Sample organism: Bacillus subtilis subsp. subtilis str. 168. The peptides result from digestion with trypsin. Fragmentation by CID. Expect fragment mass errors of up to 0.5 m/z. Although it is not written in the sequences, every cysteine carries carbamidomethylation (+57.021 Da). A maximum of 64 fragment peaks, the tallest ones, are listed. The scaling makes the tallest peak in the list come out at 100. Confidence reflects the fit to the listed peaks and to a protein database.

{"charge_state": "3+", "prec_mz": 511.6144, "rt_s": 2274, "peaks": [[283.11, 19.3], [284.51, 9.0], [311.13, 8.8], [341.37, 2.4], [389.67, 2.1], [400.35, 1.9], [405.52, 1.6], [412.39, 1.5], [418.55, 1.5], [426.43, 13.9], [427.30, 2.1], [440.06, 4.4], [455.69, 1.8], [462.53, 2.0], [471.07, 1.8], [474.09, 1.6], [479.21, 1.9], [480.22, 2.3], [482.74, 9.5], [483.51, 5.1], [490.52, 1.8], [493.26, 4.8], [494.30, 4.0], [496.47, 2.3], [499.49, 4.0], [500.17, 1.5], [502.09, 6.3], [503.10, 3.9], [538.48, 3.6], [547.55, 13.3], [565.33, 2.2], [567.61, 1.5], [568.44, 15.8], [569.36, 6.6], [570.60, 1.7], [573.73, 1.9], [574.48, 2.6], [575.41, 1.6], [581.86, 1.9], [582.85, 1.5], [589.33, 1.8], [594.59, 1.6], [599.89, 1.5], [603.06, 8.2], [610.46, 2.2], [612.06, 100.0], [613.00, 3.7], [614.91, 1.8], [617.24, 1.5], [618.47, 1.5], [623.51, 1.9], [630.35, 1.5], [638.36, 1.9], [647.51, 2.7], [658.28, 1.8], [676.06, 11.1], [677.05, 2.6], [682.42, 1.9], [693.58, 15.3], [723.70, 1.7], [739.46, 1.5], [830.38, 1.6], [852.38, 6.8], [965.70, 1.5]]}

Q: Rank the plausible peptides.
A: FYEEIGLIPAPKR
Probability: 99%

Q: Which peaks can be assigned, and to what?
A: {"a2": 283.11, "y8(3+) or y5(2+)": 284.51, "b2": 311.13, "y6(2+)": 341.37, "y8(2+)": 426.43, "b3": 440.06, "y9(2+)": 482.74, "y10(2+)": 547.55, "y5": 568.44, "y11-18(2+)": 603.06, "y11(2+)": 612.06, "y12(2+)": 693.58, "b7": 852.38}

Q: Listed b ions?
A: b2, b3 and b7.

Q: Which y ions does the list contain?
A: y5, y6, y8, y9, y10, y11 and y12.

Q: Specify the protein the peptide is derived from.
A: HTH-type transcriptional regulator YfmP (yfmP, O06474), residues 22 to 34.

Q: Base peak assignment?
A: That peak, m/z 612.06, is y11(2+): the last 11 residues (EEIGLIPAPKR), charge 2+.